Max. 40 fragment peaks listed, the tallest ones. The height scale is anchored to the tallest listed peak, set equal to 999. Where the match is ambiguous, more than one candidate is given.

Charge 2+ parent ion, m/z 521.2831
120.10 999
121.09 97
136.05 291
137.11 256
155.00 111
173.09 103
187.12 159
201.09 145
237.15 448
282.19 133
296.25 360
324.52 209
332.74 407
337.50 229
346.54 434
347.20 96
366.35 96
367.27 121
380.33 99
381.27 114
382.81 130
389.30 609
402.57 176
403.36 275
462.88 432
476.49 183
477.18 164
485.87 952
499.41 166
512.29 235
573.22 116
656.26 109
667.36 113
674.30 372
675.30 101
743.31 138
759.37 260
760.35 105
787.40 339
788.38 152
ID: R(+10.01)R(+10.01)EETIFA
Match probability: 99%
Modified residues: a heavy SILAC label on R1 and a heavy SILAC label on R2 | Molecular formula: C32[13C]12H72N6[15N]8O14 | Mass error: -0.1 ppm | Explained intensity: 29% | Cleavages seen: 2 of 7 | Measured neutral mass: 1040.552 Da | Order not shown by the fragments: R1-E4, T5-I6, F7-A8
Peaks accounted for:
| m/z | ion |
|---|---|
| 237.15 | y2+ |
| 296.25 | b4++ |
| 573.22 | b4-H2O+ |
| 674.30 | b5-H2O+ |
| 787.40 | b6-H2O+ |
| 512.29 | parent-H2O++ |
| 120.10 | Imm-F |

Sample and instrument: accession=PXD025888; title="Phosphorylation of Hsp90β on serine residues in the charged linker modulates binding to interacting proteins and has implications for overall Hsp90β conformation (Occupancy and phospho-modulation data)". Species of origin: Homo sapiens. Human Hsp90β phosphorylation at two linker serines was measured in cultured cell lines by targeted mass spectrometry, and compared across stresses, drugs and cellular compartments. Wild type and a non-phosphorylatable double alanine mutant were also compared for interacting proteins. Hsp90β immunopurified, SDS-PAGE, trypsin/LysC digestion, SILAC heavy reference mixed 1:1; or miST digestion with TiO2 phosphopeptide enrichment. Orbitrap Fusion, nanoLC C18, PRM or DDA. Spectra were acquired on Orbitrap Fusion. MS2 resolution: low (0.5 m/z tolerance).